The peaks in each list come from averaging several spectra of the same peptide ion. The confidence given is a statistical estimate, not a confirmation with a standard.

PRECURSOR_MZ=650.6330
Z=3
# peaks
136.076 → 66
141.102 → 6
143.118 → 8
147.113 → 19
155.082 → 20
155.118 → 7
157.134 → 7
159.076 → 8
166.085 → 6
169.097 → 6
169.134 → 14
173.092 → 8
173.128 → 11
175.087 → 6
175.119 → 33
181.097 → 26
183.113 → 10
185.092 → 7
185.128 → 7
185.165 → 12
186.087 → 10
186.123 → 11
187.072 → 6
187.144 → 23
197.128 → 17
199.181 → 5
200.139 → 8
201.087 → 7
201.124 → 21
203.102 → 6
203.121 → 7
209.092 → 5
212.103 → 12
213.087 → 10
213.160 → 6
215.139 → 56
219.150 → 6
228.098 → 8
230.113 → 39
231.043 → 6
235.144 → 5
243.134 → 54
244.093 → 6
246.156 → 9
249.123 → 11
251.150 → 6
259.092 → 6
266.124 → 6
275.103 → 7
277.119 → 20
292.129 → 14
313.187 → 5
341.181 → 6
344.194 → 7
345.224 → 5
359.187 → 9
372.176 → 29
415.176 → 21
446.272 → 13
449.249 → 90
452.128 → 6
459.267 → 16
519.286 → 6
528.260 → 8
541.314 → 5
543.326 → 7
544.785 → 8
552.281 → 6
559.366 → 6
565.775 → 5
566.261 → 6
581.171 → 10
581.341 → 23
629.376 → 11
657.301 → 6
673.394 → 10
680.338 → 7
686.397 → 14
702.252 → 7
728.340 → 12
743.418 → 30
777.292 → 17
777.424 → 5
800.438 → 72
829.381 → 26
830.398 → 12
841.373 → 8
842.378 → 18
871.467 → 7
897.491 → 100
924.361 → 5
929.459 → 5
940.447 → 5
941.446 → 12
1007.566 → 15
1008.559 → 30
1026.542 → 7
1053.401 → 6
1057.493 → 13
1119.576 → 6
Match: C[+305.0682]TAPVFEPGGGGINVAR (confident)
Theoretical neutral mass: 1948.8771 Da
Share of listed intensity explained: 30%
Bond coverage: 12 of 16
Protein's organism: Escherichia coli
Ion assignments:
175.119,y1
246.156,y2
345.224,y3
459.267,y4
629.376,y6
686.397,y7
743.418,y8
800.438,y9
897.491,y10
449.249,y10^2
1026.542,y11
581.171,b3
777.292,b5
924.361,b6
1053.401,b7
212.103,int. PGG
344.194,int. PVF

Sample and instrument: organism=Escherichia coli. Fragmented by HCD.